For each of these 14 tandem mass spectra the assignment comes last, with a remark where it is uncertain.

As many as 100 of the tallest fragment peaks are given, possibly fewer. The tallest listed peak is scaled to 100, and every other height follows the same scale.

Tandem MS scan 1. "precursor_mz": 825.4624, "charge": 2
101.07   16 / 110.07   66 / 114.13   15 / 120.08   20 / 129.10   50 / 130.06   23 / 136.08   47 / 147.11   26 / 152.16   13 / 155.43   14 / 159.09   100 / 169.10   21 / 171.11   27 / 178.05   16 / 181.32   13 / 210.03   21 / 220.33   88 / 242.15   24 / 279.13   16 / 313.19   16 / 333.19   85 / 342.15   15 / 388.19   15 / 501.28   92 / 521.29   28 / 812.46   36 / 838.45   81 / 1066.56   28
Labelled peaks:
110.07 imm(H)
120.08 imm(F)
129.10 y1-H2O
147.11 y1
159.09 imm(W)
169.10 internal PA
171.11 internal AV
242.15 b3
313.19 b4
333.19 y2
342.15 internal HGF
501.28 y4
521.29 b6
812.46 y7
838.45 b9
Leading candidate: AAVAAHGFIPLTPAWK
Reliability: probable, 90%
Mods: none | Bond coverage: 7 of 15 | Observed mass: 1648.910 Da | Order not fixed by the main ion series: A1-V3, A5-H6, G7-I9, P10-T12, P13-A14

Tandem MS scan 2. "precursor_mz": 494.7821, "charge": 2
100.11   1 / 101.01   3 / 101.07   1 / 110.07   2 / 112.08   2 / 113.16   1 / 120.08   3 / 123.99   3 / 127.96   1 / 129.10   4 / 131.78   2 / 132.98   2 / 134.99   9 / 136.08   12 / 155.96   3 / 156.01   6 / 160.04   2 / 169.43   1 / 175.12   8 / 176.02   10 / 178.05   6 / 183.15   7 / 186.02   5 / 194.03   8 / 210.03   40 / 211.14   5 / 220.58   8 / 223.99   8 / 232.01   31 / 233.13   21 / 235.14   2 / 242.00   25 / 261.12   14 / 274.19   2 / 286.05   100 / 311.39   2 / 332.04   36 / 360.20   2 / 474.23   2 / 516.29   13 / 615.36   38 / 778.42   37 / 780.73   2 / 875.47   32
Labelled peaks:
101.07 imm(Q)
136.08 imm(Y)
175.12 y1
183.15 a2
211.14 b2
274.19 y2
516.29 y4
615.36 y5
778.42 y6
875.47 y7
Leading candidate: IPYVNQVR
Reliability: confident, 99%
Mods: none | Bond coverage: 6 of 7 | Observed mass: 987.550 Da | Order not fixed by the main ion series: N5-Q6

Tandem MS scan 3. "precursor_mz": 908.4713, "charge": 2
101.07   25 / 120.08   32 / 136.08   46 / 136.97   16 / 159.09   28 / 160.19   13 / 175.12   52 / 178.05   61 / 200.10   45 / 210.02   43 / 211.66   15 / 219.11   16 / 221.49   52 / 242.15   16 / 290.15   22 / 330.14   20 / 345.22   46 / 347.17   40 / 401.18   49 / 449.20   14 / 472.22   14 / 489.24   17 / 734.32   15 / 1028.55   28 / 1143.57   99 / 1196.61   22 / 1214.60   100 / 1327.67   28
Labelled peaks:
101.07 a1
120.08 imm(F)
175.12 y1
200.10 b2
219.11 internal AF
242.15 internal AVA
290.15 internal AFA
330.14 b3-NH3
345.22 y3
347.17 b3
401.18 b4-NH3
472.22 b5-NH3
489.24 b5
1028.55 y10
1143.57 y11
1196.61 y12-H2O
1214.60 y12
1327.67 y13
Leading candidate: QAFAALAN[+0.9840]GNDNLAVAVR
Reliability: probable, 90%
Mods: deamidation on N8 | Bond coverage: 8 of 17 | Observed mass: 1814.928 Da | Order not fixed by the main ion series: Q1-A2, G9-V15, A16-V17

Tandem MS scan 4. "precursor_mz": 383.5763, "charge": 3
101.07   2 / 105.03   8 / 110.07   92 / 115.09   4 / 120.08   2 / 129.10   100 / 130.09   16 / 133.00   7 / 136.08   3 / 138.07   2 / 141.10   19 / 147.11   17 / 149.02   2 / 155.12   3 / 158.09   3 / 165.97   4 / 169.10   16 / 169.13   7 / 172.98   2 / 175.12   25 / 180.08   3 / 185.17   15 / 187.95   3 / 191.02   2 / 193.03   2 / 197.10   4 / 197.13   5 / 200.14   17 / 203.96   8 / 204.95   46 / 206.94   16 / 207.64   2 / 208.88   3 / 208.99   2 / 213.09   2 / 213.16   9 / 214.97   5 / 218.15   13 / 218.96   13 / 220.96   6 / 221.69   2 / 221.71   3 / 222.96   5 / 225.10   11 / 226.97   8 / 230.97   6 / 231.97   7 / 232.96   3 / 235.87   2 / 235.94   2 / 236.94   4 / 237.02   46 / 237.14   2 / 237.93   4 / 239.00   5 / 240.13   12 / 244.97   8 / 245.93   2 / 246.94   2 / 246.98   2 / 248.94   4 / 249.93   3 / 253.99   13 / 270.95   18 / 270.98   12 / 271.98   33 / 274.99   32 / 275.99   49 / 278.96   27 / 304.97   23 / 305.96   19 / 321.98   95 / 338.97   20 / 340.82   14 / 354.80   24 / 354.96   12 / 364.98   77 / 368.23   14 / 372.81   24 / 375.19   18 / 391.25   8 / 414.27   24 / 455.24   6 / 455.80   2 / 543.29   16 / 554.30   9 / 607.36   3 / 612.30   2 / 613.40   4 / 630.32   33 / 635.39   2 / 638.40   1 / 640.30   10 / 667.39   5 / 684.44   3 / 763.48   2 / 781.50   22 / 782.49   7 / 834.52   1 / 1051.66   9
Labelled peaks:
129.10 y1-H2O
130.09 y1-NH3
141.10 a2
147.11 y1
169.10 b2
200.14 y2-H2O
207.64 y4^2+
218.15 y2
240.13 b3
368.23 b4
391.25 y8^2+
414.27 y4
607.36 b7
613.40 y6
684.44 y7
781.50 y8
1051.66 y11
Leading candidate: PAAKPAAKPVAK
Reliability: probable, 85%
Mods: none | Bond coverage: 10 of 11 | Observed mass: 1147.707 Da | Order not fixed by the main ion series: P9-V10

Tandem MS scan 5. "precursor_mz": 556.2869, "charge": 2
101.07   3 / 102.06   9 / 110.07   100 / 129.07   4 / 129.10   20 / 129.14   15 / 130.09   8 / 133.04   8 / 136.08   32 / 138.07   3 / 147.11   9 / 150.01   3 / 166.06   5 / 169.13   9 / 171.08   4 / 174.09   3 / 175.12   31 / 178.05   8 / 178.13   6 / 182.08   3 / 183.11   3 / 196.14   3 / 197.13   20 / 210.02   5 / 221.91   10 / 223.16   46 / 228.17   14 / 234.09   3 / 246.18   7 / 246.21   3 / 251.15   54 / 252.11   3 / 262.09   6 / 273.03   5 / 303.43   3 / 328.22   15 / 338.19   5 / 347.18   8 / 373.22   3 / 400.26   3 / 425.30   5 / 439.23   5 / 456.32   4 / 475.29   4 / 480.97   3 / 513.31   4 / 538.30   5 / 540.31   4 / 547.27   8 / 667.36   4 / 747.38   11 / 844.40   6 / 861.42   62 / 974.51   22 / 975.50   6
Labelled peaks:
110.07 imm(H)
175.12 y1
223.16 a2
251.15 b2
347.18 b3-H2O
373.22 y3
547.27 y4
747.38 y6
844.40 y7-NH3
861.42 y7
974.51 y8
Leading candidate: HLNSIC[+71.0371]PTR
Reliability: probable, 90%
Mods: propionamide on C6 | Bond coverage: 6 of 8 | Observed mass: 1110.559 Da | Order not fixed by the main ion series: S4-I5, P7-T8

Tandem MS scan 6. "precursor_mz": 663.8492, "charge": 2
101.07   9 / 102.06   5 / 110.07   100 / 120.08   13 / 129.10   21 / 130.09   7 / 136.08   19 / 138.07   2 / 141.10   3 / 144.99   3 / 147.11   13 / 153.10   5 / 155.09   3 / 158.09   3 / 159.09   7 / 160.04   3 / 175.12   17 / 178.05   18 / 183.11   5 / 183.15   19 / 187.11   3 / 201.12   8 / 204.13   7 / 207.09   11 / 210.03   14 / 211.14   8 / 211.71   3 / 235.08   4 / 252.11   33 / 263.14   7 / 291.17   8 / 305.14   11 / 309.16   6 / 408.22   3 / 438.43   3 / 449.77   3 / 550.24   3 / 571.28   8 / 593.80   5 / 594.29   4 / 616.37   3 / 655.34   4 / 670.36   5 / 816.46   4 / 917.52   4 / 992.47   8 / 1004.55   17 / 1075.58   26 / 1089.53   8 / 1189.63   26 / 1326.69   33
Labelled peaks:
110.07 imm(H)
158.09 y1-NH3
159.09 imm(W)
175.12 y1
183.11 internal SL-H2O
201.12 internal SL
235.08 b2-NH3
252.11 b2
305.14 b3-H2O
655.34 p-NH3^2+
816.46 y7
917.52 y8
1004.55 y9
1075.58 y10
1189.63 y11
1326.69 p
Leading candidate: HNASTSLAALWR
Reliability: confident, 99%
Mods: none | Bond coverage: 6 of 11 | Observed mass: 1325.684 Da | Order not fixed by the main ion series: S6-W11

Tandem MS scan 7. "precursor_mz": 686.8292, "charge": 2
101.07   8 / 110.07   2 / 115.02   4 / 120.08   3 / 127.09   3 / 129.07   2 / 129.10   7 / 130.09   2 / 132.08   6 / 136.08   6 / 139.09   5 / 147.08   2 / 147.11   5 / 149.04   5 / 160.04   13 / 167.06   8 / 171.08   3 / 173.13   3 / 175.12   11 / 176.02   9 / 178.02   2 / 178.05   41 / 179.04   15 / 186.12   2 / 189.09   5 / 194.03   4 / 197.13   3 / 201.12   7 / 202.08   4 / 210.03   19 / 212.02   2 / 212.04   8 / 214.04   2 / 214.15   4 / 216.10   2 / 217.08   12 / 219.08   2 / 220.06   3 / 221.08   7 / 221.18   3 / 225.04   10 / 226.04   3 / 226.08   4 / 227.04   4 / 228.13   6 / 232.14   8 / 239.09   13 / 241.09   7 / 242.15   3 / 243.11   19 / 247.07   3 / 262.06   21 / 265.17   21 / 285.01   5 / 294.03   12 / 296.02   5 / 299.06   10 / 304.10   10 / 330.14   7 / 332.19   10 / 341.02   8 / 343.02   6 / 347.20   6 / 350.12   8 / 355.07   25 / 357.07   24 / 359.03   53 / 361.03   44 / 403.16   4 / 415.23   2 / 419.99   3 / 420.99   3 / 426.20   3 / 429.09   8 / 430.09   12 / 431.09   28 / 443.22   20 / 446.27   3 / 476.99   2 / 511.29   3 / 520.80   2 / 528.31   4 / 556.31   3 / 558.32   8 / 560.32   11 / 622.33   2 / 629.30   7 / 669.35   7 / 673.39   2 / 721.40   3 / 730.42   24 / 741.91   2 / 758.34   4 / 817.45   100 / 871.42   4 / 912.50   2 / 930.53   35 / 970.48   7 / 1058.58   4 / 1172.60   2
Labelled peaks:
101.07 imm(Q)
175.12 y1
219.08 a2
232.14 y2
247.07 b2
304.10 b3
330.14 y3-NH3
403.16 b4
629.30 y6
758.34 y7
871.42 y8
970.48 y9
Leading candidate: DMGVVIEGPQN[+0.9840]GR
Reliability: possible, 50%
Observed mass: 1371.644 Da

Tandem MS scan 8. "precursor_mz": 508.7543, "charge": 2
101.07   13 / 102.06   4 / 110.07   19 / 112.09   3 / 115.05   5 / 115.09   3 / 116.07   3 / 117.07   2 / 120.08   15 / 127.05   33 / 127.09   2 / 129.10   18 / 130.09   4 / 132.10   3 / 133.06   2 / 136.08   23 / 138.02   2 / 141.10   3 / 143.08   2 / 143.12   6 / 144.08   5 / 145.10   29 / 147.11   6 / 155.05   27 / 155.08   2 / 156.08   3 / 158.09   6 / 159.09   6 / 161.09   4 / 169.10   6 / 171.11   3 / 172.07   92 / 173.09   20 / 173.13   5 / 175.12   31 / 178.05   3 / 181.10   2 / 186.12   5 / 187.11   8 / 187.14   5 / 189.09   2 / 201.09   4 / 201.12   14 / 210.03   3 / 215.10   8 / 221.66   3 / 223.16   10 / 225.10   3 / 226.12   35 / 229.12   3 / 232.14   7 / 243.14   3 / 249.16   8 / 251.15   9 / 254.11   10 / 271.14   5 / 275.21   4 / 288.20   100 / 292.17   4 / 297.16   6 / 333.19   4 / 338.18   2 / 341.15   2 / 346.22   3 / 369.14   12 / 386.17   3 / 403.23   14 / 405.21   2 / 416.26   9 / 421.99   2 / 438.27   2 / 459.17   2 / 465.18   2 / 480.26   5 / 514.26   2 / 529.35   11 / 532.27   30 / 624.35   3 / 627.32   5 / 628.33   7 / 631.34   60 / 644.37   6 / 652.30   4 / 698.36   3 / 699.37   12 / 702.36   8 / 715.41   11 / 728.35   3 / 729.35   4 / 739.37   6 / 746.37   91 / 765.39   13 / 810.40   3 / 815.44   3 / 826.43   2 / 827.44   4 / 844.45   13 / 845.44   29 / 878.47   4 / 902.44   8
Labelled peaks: none
Leading candidate: none found
Observed mass: 1015.494 Da

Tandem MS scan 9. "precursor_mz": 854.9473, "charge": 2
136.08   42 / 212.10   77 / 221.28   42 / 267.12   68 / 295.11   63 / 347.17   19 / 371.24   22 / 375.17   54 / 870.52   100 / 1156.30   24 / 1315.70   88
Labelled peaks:
136.08 imm(Y)
212.10 internal PN
267.12 a2
295.11 b2
371.24 y3
375.17 internal PNY
870.52 y8
1315.70 y12
Leading candidate: YMVPNYAPAAFIPVR
Reliability: probable, 90%
Mods: none | Bond coverage: 4 of 14 | Observed mass: 1707.880 Da | Order not fixed by the main ion series: Y1-M2, P4-A7, P8-I12, P13-R15

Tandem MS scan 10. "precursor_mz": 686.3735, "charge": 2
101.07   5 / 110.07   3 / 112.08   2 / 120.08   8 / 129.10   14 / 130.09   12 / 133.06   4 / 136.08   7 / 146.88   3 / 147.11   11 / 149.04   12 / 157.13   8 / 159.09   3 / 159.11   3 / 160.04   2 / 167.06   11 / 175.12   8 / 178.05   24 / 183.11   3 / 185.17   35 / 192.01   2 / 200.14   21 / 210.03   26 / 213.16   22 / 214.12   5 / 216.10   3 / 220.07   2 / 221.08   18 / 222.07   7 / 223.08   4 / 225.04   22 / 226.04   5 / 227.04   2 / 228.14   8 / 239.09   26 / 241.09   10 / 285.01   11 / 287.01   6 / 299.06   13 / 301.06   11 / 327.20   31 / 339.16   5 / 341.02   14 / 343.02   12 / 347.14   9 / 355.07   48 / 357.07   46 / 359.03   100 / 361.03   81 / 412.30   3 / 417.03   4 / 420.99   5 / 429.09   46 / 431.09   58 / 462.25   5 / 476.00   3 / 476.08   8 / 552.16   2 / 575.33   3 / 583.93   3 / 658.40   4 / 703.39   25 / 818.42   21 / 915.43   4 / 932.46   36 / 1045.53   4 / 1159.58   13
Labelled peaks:
175.12 y1
185.17 a2
213.16 b2
327.20 b3
462.25 y4
575.33 y5
703.39 y7
818.42 y8
915.43 y9-NH3
932.46 y9
1045.53 y10
1159.58 y11
Leading candidate: IVNLNN[+0.9840]GALGMVR
Reliability: confident, 99%
Mods: deamidation on N6 | Bond coverage: 8 of 12 | Observed mass: 1370.732 Da | Order not fixed by the main ion series: I1-V2, G7-A8, G10-V12

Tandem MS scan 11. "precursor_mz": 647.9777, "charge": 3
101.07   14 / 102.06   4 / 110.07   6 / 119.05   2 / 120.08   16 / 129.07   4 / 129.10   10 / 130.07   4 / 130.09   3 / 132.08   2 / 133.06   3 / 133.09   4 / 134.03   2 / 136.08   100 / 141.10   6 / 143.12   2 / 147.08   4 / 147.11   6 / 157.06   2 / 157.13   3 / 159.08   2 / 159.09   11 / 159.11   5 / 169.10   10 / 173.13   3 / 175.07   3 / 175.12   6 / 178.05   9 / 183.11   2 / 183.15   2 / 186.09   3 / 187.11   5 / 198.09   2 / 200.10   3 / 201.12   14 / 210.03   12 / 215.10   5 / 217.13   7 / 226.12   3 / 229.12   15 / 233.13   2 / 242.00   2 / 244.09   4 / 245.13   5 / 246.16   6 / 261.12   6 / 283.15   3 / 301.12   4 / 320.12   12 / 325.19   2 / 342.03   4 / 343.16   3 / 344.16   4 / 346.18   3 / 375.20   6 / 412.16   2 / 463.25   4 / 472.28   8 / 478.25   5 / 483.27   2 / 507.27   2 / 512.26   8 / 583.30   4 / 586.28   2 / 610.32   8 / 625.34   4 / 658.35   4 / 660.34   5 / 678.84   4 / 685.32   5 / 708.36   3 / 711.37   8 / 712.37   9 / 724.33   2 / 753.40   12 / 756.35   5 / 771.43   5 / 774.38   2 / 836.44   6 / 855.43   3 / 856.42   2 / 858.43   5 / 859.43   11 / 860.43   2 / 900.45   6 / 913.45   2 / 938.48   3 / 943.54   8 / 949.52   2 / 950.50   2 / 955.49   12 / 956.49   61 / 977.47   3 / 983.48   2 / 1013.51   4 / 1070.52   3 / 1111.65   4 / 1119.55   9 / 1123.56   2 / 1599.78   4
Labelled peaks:
101.07 imm(Q)
102.06 imm(E)
110.07 imm(H)
120.08 imm(F)
129.10 y1-H2O
130.09 y1-NH3
136.08 imm(Y)
147.11 y1
201.12 a2
229.12 b2
343.16 y6^2+
483.27 y4
685.32 y6
756.35 y7
855.43 y8
983.48 y10
1070.52 y11
1123.56 y12-H2O
Leading candidate: VEFYGFGASGAVASDAQHK at M+1
Reliability: probable, 90%
Mods: none | Bond coverage: 8 of 18 | Observed mass: 1940.911 Da (M+1 peak) | Order not fixed by the main ion series: V1-E2, F3-A8, G10-A11, S14-D15, A16-H18

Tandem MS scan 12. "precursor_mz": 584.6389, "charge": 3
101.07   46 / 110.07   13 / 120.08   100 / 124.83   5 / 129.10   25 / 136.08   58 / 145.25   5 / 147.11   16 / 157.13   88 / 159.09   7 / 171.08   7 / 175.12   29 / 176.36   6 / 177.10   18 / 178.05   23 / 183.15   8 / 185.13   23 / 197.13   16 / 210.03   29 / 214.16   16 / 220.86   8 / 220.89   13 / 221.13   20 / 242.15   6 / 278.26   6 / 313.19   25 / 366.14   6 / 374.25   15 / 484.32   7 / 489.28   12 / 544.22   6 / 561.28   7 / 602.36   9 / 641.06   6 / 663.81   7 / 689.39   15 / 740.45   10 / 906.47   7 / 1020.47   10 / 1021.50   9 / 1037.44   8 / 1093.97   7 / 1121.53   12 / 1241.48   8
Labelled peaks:
101.07 imm(Q)
120.08 imm(F)
157.13 a2
175.12 y1
185.13 b2
214.16 internal IQ-CO
242.15 internal IQ
313.19 b3
374.25 y3
489.28 y4
561.28 y10^2+
602.36 y5
689.39 y6
1121.53 y10
Leading candidate: AIQLGFTDSESLDKAR at M+1
Reliability: confident, 99%
Mods: none | Bond coverage: 8 of 15 | Observed mass: 1750.895 Da (M+1 peak) | Order not fixed by the main ion series: A1-I2, L4-F6, T7-E10, K14-A15

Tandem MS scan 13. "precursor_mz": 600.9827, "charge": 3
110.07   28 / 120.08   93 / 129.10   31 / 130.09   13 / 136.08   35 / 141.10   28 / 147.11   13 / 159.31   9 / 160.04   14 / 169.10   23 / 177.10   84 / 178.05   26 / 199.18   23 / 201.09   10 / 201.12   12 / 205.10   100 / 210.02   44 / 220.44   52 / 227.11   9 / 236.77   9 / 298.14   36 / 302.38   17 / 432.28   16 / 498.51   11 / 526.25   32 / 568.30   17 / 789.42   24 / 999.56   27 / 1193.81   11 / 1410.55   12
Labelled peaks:
110.07 imm(H)
120.08 imm(F)
129.10 y1-H2O
130.09 y1-NH3
136.08 imm(Y)
141.10 internal AP-CO
147.11 y1
169.10 internal AP
177.10 a2
201.09 internal AE
205.10 b2
298.14 internal PAE
432.28 y4
526.25 internal PAELD
789.42 y7
999.56 y9
Leading candidate: GFAPAELDPIGYHAITK at M+1
Reliability: probable, 90%
Mods: none | Bond coverage: 5 of 16 | Observed mass: 1799.926 Da (M+1 peak) | Order not fixed by the main ion series: G1-F2, A3-D8, P9-I10, G11-H13, A14-T16

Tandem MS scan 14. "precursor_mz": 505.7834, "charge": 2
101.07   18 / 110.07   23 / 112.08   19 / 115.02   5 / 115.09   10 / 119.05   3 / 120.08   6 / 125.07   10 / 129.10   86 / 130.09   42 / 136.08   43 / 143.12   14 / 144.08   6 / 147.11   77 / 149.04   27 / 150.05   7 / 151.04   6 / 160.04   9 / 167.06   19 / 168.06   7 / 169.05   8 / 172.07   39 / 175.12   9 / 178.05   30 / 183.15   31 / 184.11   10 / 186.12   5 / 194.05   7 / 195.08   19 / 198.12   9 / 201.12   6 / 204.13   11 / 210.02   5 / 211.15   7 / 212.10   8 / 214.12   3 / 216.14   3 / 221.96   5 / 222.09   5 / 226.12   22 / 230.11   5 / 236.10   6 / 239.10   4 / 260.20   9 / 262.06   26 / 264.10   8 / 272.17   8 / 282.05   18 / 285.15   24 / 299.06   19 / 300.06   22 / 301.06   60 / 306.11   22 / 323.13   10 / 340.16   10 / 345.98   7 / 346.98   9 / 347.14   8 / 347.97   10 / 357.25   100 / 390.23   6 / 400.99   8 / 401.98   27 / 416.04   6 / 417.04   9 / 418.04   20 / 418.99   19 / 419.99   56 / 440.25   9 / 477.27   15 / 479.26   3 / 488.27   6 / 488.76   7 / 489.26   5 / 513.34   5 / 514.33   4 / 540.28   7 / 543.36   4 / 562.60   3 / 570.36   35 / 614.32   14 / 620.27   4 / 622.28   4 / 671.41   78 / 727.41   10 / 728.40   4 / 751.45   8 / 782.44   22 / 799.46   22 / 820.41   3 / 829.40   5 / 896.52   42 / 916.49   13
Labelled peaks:
101.07 imm(Q)
129.10 y1-H2O
130.09 y1-NH3
147.11 y1
184.11 a2
195.08 b2-NH3
212.10 b2
260.20 y2
323.13 b3-NH3
340.16 b3
357.25 y3
440.25 y8-NH3^2+
513.34 y4
540.28 internal PQTGK[+27.9949]
570.36 y5
671.41 y6
782.44 y7-NH3
799.46 y7
896.52 y8
Leading candidate: NPQTGK[+27.9949]PIK
Reliability: probable, 90%
Mods: formylation on K6 | Bond coverage: 8 of 8 | Observed mass: 1009.552 Da | Order not fixed by the main ion series: none

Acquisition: The peptides come from proteins digested with trypsin. The experiment used Orbitrap Fusion as its mass spectrometer. Note that fragments of known charge are reported as if singly charged.